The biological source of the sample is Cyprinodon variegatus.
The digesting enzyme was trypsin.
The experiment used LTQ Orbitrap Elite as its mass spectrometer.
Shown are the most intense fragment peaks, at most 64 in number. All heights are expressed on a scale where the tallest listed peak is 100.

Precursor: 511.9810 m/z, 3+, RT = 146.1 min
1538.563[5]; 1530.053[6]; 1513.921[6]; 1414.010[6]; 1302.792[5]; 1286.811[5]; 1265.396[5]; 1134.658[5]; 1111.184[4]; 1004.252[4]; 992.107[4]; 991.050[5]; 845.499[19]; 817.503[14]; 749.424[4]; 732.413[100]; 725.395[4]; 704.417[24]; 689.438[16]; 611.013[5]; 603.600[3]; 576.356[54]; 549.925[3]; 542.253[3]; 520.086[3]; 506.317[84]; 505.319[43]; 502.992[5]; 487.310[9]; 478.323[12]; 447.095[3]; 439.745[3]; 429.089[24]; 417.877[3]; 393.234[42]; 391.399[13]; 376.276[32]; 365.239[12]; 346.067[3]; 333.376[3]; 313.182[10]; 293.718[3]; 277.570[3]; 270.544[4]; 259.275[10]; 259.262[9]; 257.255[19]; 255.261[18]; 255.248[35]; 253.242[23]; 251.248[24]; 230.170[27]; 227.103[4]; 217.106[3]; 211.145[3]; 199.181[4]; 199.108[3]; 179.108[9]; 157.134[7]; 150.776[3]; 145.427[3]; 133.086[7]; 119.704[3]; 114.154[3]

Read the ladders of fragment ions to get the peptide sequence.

Charge 3+ and m/z 511.9810 put the neutral mass of the precursor at 1532.921 Da.

The y ladder begins at 19.018 (water plus a proton) and is read from the C-terminus:
y1 376.276: +357.258 = K(+229.16)
y2 505.319: +129.043 = E
y3 576.356: +71.037 = A
y4 689.438: +113.082 = L/I
Delta mass, final y ion to intact peptide (MH+): 844.49 = a stretch that the mass alone does not identify

Reading the b ions from the N-terminus, with a proton (1.007) as the start:
b1 393.234: +392.227 = Y with the terminal +229.16
b2 506.317: +113.083 = L/I
b4 732.413: +226.096 = possibly E + P
b5 845.499: +113.086 = L/I

Putting the steps together: (tmt)-YL(226.096 Da)LLAEK(tmt). This is not a full sequence. Each L may be isoleucine.

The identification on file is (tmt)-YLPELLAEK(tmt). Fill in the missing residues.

PE accounts for the 226.096 gap (calc. 226.095).
Whole peptide: calculated 1532.922 Da, measured 1532.921.

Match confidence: 0.99
Fragment annotation:
PE-CO internal	199.108
LP internal	211.145
PE internal	227.103
intact tag	230.170
a1	365.239
y1	376.276
b1	393.234
a2	478.323
y2-H2O	487.310
y2	505.319
b2	506.317
y3	576.356
y4	689.438
a4	704.417
b4	732.413
a5	817.503
b5	845.499